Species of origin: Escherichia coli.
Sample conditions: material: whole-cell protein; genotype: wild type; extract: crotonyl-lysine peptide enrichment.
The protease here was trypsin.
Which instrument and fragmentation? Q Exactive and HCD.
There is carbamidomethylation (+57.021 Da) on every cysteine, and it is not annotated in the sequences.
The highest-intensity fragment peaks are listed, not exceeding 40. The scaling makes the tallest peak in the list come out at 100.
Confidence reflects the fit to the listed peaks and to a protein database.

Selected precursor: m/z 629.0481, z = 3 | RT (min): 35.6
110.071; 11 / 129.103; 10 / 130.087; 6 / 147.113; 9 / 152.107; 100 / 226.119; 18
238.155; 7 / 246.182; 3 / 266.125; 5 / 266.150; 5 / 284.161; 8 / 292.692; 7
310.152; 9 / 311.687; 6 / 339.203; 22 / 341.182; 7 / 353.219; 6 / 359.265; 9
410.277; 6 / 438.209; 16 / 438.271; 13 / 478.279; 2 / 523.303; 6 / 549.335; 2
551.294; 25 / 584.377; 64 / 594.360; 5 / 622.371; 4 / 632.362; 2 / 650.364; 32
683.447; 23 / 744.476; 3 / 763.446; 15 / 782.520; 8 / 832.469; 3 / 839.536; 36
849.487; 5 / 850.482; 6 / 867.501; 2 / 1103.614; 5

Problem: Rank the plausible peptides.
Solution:
* TAHQLVLSK[+68.0262]GVVPQLVK	99%

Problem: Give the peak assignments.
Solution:
  110.071 imm(H)
  129.103 y(1)-18
  130.087 y(1)-17
  147.113 y(1)
  226.119 int PQ
  246.182 y(2)
  266.125 int HQ
  266.150 int SK[+68.0262]-18
  284.161 int SK[+68.0262]
  292.692 y(5)^2
  310.152 b(3)
  339.203 int PQL
  341.182 int SK[+68.0262]G
  353.219 int K[+68.0262]GV
  359.265 y(3)
  438.209 b(4)
  438.271 int VPQL
  478.279 int HQLV
  523.303 a(5)
  551.294 b(5)
  584.377 y(5)
  622.371 a(6)
  650.364 b(6)
  683.447 y(6)
  763.446 b(7)
  782.520 y(7)
  832.469 b(8)-18
  839.536 y(8)
  850.482 b(8)
  1103.614 b(10)

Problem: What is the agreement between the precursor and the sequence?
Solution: The calculated value is m/z 629.0472, and the resulting error is +1.5 ppm.

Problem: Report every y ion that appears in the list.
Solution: y1, y2, y3, y5, y6, y7 and y8.

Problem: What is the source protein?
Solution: Pyruvate kinase I (pykF, P0AD62), residues 405 to 421.